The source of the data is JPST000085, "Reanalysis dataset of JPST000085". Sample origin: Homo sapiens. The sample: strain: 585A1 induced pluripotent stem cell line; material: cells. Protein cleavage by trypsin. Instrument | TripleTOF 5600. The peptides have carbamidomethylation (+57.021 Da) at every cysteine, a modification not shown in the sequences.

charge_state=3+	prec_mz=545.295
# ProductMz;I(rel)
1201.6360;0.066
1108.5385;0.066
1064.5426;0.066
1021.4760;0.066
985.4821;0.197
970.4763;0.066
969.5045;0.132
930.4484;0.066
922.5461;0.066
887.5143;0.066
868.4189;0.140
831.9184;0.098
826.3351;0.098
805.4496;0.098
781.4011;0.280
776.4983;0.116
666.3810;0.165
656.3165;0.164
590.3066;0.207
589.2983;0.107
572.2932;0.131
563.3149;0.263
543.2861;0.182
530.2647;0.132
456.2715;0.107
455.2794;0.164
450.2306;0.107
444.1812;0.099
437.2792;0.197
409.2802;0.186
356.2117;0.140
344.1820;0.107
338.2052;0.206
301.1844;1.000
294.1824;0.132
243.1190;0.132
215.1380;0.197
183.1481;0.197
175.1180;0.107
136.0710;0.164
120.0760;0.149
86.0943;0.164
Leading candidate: ELLVPLTSSMYVPGK
Reliability: 90%
Other possibilities: none close
Modified residues: none
Formula: C75H124N16O22S
Share of listed intensity explained: 46%
Cleavages seen: 6 of 14
From protein: Prefoldin subunit 5 (PFDN5, Q99471)
Position in protein: 61-75
Species: Homo sapiens
Precursor neutral mass: 1632.863 Da
Fragment annotation: y3 (301.18), y5 (563.31), y7 (781.40), y8 (868.42), y11(2+) (590.31), b3 (356.21), b4 (455.28), y10-H2O (1064.54), b3-H2O (338.21), b4-H2O (437.28), a2 (215.14), L/I immonium (86.09)